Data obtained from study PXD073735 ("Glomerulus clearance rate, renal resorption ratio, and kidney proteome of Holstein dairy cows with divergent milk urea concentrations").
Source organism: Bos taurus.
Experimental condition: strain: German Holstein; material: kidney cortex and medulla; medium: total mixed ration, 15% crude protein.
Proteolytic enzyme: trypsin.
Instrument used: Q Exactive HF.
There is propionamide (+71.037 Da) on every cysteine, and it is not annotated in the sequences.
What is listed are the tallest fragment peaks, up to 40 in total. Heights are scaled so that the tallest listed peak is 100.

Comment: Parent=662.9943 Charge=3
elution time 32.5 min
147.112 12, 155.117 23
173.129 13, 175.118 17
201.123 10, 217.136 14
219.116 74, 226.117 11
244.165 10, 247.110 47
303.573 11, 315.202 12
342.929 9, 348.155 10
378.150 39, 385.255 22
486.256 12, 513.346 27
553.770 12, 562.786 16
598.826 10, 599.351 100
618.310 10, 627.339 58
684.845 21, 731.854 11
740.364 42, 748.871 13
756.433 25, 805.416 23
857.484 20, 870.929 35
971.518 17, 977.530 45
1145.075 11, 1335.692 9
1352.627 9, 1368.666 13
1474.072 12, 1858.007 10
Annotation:
175.118 y_1 +R
385.255 y_3 +PL
513.346 y_4 +K
756.433 y_7 +GAD
857.484 y_8 +T
971.518 y_9 +N
598.826 y_11^2 +PQ
627.339 y_12^2 +G
1368.666 y_13 +D
684.845 y_13^2
748.871 y_14^2 +Q
805.416 y_15^2 +I
870.929 y_16^2 +M
247.110 b_2 +M[Oxidation]V
378.150 b_3 +M
740.364 y_14-NH3^2
219.116 a_2
226.117 int. PQ
Call: M[Oxidation]VMIQDGPQNTGADKPLR
Confidence: 99%
Modified residues: oxidation on M1
Intensity explained: 57%
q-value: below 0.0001
Protein: Far upstream element binding protein 1 (FUBP1, A0AAF6DMH3)